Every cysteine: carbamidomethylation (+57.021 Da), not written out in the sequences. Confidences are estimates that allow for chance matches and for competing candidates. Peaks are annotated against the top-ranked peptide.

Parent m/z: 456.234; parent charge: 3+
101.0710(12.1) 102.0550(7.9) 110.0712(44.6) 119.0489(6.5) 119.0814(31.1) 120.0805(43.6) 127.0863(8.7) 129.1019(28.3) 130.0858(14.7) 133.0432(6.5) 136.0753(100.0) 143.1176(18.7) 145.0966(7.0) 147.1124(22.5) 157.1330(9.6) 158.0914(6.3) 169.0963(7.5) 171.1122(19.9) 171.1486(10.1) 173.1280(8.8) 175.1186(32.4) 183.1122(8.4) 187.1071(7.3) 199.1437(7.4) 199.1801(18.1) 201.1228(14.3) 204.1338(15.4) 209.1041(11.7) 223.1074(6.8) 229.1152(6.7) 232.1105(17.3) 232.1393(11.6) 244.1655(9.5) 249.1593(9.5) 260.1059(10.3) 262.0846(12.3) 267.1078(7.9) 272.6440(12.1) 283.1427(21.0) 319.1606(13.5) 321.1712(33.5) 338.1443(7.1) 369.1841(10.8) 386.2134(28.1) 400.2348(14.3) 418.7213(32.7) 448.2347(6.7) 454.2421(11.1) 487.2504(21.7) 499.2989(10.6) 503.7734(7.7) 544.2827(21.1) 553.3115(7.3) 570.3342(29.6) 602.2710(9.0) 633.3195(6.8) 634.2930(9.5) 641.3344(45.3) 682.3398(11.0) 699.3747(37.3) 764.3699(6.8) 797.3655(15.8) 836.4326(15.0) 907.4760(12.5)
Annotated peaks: 175.1186 (y1+ +R), 386.2134 (y3+ +PN), 499.2989 (y4+ +L), 570.3342 (y5+ +A), 699.3747 (y6+ +E), 836.4326 (y7+ +H), 418.7213 (y7++), 907.4760 (y8+ +A), 454.2421 (y8++), 503.7734 (y9++ +V), 553.3115 (y10++ +V), 633.3195 (y11++ +C), 262.0846 (b2+ +TC), 797.3655 (b7+), 158.0914 (y1-NH3+), 369.1841 (y3-NH3+), 682.3398 (y6-NH3+), 338.1443 (int AHE), 102.0550 (immonium E), 110.0712 (immonium H), 133.0432 (immonium C(cam))
First choice: TCVVAHEALPNR
ID confidence: secure
Mods: only the fixed ones | Intensity explained: 33% | Backbone bonds with an ion: 10 of 11 | Cleavage: one end was not made by the enzyme | Order taken from the database: P10-N11

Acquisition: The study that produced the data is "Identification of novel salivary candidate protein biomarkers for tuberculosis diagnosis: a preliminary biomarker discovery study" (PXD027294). Biological source: Homo sapiens. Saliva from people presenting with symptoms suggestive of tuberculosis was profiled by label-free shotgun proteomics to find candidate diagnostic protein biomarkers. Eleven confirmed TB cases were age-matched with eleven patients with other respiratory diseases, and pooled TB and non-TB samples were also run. Experimental condition: material: saliva. The peptides come from proteins digested with trypsin. Instrument: Q Exactive, HCD.